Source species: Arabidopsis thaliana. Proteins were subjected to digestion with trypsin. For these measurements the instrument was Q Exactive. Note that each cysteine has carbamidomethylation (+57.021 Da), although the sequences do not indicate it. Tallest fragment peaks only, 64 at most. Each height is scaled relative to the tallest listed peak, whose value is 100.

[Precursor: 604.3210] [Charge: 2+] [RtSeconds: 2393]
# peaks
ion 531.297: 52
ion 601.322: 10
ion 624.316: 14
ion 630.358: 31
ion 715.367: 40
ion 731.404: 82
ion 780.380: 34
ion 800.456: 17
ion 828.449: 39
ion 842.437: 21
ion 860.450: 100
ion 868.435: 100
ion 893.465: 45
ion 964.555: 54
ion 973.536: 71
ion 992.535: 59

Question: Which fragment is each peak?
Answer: 630.358 y5+ | 731.404 y6+ | 842.437 y7-H2O+ | 860.450 y7+ | 973.536 y8+

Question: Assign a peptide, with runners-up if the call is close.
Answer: SFIETVLENR - 0.99

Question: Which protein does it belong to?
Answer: (thale cress) hypothetical protein (AT9943_LOCUS16453, A0A7G2F6V5), residues 1017 to 1026 (shared; other genes: 4).